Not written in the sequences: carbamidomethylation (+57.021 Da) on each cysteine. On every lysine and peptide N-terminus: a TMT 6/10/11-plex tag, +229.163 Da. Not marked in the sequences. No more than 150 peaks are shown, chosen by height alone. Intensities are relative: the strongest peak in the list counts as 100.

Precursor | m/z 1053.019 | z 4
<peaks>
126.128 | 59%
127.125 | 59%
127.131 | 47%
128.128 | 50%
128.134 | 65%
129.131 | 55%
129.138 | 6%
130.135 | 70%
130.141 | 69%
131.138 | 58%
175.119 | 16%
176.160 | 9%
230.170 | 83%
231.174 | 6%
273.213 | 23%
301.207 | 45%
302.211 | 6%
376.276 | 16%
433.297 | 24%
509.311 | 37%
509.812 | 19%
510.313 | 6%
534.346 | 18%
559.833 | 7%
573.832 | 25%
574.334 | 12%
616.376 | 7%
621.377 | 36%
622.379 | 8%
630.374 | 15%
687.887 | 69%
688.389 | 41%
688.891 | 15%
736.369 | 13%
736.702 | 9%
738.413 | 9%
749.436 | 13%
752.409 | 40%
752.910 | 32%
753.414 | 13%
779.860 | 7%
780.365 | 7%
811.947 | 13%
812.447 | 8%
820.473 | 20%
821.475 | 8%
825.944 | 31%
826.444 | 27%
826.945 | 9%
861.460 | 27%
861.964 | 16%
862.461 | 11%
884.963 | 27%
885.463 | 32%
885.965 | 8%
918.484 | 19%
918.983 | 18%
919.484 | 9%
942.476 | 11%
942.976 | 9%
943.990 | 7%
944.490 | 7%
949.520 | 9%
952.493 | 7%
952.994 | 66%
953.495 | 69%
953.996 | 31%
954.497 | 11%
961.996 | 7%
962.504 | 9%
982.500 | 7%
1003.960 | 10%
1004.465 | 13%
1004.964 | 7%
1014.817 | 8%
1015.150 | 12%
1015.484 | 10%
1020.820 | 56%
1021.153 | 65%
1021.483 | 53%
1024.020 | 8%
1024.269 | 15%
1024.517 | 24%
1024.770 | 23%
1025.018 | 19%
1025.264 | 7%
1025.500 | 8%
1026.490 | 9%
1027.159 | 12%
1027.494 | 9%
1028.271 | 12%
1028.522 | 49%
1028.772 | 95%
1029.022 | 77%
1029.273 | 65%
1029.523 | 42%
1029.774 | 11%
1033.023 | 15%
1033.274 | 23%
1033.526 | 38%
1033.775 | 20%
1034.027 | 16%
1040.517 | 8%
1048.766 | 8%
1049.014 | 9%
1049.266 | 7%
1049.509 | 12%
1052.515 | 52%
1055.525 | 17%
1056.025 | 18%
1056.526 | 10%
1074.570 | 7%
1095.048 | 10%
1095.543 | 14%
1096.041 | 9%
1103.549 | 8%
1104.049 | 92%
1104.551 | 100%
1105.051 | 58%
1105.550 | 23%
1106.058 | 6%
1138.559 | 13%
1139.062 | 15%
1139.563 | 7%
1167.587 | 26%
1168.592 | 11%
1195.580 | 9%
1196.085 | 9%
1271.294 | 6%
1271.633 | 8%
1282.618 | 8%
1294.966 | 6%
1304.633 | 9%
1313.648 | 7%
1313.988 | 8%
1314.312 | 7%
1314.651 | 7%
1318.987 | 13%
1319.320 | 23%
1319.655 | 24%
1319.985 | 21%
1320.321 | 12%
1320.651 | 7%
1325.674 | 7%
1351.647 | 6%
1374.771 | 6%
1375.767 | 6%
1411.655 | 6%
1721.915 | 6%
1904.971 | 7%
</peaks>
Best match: APFKDEIDEFANS(ph)PPEDKEDSMEAQSTGK - 99%
PTMs: phosphorylation on S13
Formula: C168[13C]16H287N38[15N]4O65PS
Monoisotopic mass: 4208.0320 Da
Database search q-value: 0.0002
Neutral mass: 4208.047 Da
Residues the ladder does not order: P2-D5, P15-E16, S21-M22
Ion assignments:
126.13 tag reporter
127.13 tag reporter
127.13 tag reporter
128.13 tag reporter
128.13 tag reporter
129.13 tag reporter
129.14 tag reporter
130.14 tag reporter
130.14 tag reporter
131.14 tag reporter
230.17 cleaved tag
231.17 cleaved tag 13C
273.21 a1
301.21 b1
302.21 b1 13C
376.28 y1
433.30 y2
509.31 b5++
509.81 b5++ 13C
510.31 b5++ 13C2
534.35 y3
573.83 b6++
574.33 b6++ 13C
621.38 y4
622.38 y4 13C
630.37 b7++
687.89 b8++
688.39 b8++ 13C
688.89 b8++ 13C2
736.37 y16+++
736.70 y16+++ 13C
749.44 y5
752.41 b9++
752.91 b9++ 13C
753.41 b9++ 13C2
820.47 y6
821.48 y6 13C
825.94 b10++
826.44 b10++ 13C
826.95 b10++ 13C2
861.46 b11++
861.96 b11++ 13C
862.46 b11++ 13C2
884.96 y12++
885.46 y12++ 13C
885.97 y12++ 13C2
918.48 b12++
918.98 b12++ 13C
919.48 b12++ 13C2
942.48 y13++
942.98 y13++ 13C
949.52 y7
952.99 b13-H3PO4++
953.50 b13-H3PO4++ 13C
954.00 b13-H3PO4++ 13C2
954.50 b13-H3PO4++ 13C3
1014.82 b20+++
1015.15 b20+++ 13C
1015.48 b20+++ 13C2
1028.52 prec-H3PO4++++
1028.77 prec-H3PO4++++ 13C
1029.02 prec-H3PO4++++ 13C2
1029.27 prec-H3PO4++++ 13C3
1048.77 prec-NH3++++
1049.01 prec-NH3++++ 13C
1049.27 prec-NH3++++ 13C2
1049.51 prec-NH3++++ 13C3
1055.53 y15++
1056.03 y15++ 13C
1056.53 y15++ 13C2
1095.05 y16-H2O++
1095.54 y16-H2O++ 13C
1096.04 y16-H2O++ 13C2
1104.05 y16++
1104.55 y16++ 13C
1105.05 y16++ 13C2
1105.55 y16++ 13C3
1138.56 y17-H3PO4++
1139.06 y17-H3PO4++ 13C
1139.56 y17-H3PO4++ 13C2
1167.59 y9
1168.59 y9 13C
1195.58 y18-H3PO4++
1196.09 y18-H3PO4++ 13C
1282.62 y10
1304.63 y20-H3PO4++
1374.77 b8
1375.77 b8 13C
1411.66 y11
1721.92 b11
1904.97 b13-H3PO4

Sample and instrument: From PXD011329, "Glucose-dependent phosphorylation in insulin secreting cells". The biological source of the sample is Rattus norvegicus. Sample conditions: strain: INS-1E; material: cell lysate; medium: Krebs-Ringer bicarbonate HEPES buffer; extract: TiO2 phosphopeptide-enriched; multiplexed conditions: high glucose 16.7 mM and low glucose 2.5 mM at 5, 30 and 60 min. Proteolytic enzyme: trypsin. Tandem mass spectra were obtained on LTQ Orbitrap Elite.